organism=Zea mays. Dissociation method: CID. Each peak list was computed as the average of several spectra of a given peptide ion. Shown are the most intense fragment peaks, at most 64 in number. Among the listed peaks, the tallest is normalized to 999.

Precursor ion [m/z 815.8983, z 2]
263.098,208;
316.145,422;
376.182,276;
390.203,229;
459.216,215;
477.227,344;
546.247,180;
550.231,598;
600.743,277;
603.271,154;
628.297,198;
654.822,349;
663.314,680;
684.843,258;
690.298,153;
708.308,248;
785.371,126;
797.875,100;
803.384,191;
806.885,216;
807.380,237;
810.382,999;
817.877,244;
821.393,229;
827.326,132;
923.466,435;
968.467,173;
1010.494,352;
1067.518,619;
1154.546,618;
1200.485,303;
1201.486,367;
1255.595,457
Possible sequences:
  FDITSGSLFLC(+57.02)GASR (secure, 99%)
Monoisotopic mass: 1629.7821 Da
Share of listed intensity explained: 78%
Bond coverage: 10 of 14
Assignments: b2 263.098; b3 376.182; y4 390.203; b4-18 459.216; b4 477.227; b5-18 546.247; y5 550.231; b6-18 603.271; y12^2 628.297; y6 663.314; y13^2 684.843; b7-18 690.298; b7 708.308; b8-18 803.384; p-18^2 806.885; p-17^2 807.380; y7 810.382; b8 821.393; y8 923.466; b9 968.467; y9 1010.494; y10 1067.518; y11 1154.546; y12 1255.595